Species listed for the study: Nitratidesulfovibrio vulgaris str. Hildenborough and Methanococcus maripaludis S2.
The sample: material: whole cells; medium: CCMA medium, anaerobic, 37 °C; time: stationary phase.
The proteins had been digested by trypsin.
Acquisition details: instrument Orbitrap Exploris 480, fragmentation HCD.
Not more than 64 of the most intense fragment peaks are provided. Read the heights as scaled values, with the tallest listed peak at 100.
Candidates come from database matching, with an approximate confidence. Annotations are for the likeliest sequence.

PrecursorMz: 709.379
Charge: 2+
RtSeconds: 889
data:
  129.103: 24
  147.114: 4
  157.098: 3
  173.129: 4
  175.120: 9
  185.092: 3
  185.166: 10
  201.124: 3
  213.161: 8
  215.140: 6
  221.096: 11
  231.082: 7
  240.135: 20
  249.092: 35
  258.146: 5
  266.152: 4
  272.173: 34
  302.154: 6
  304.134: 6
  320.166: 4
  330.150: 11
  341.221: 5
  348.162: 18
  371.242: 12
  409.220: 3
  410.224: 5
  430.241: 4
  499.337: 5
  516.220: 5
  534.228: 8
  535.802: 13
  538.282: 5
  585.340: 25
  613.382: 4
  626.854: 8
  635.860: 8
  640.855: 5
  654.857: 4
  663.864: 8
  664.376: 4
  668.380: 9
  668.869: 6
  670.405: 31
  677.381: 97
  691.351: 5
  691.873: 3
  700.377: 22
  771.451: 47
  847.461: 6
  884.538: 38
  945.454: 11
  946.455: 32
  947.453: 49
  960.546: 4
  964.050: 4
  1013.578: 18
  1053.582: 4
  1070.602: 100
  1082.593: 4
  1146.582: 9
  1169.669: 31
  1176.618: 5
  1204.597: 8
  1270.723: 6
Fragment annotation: 175.120 (y1), 272.173 (y2), 371.242 (y3), 499.337 (y4), 613.382 (y5), 670.405 (y6), 771.451 (y7), 884.538 (y8), 1013.578 (y9), 1070.602 (y10), 535.802 (y10 2+), 1169.669 (y11), 585.340 (y11 2+), 1270.723 (y12), 635.860 (y12 2+), 249.092 (b2), 348.162 (b3), 534.228 (b5), 1146.582 (b11), 1053.582 (y10-NH3), 626.854 (y12-H2O 2+), 185.092 (b2-CH4SO), 231.082 (b2-H2O), 330.150 (b3-H2O), 516.220 (b5-H2O), 1082.593 (b11-CH4SO), 221.096 (a2), 320.166 (a3), 677.381 (p-CH4SO 2+), 700.377 (p-H2O 2+), 129.103 (internal VG-CO), 157.098 (internal VG), 173.129 (internal TV-CO), 201.124 (internal TV), 215.140 (internal LT), 240.135 (internal TVG-H2O), 258.146 (internal TVG)
Likeliest peptide: M[Oxidation]TVGELTGNKVPR [almost certain, 99%]
Modified residues: oxidation on M1
Molecular formula: C59H104N18O20S
Bonds covered: 12 of 12
Organism: Methanococcus maripaludis
Neutral mass: 1416.743 Da